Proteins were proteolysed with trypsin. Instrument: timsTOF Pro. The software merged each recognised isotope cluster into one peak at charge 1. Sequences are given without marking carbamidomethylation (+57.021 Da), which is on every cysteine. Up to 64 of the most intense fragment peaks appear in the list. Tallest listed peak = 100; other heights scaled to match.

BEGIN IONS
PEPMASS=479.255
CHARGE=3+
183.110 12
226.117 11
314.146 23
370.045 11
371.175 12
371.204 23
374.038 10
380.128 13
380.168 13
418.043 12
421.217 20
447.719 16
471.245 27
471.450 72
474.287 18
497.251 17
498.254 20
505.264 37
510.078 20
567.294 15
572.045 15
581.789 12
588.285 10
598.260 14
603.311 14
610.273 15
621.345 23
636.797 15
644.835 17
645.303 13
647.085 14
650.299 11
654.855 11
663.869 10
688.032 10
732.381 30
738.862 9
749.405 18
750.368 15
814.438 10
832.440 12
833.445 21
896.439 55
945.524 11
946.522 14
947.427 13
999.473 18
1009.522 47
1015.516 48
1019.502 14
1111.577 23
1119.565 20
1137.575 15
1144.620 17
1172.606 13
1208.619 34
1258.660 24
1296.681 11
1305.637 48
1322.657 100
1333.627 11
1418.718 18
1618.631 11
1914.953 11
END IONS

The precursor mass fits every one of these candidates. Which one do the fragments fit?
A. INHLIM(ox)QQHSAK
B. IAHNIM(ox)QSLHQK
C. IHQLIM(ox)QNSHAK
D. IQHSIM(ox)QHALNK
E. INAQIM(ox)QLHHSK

Option E, INAQIM(ox)QLHHSK. Matched b and y fragment ions: 2 for A, 1 for B, 1 for C, 1 for D and 9 for E.

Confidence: near certain
Fragment annotation: 314.146 = int. NAQ | 371.204 = y(3) | 505.264 = y(8)²⁺ | 621.345 = y(5) | 732.381 = y(6)-NH3 | 749.405 = y(6) | 832.440 = y(7)-CH4SO | 896.439 = y(7) | 945.524 = y(8)-CH4SO | 1009.522 = y(8) | 1119.565 = y(9)-H2O | 1137.575 = y(9) | 1144.620 = y(10)-CH4SO | 1208.619 = y(10) | 1258.660 = y(11)-CH4SO | 1305.637 = y(11)-NH3 | 1322.657 = y(11)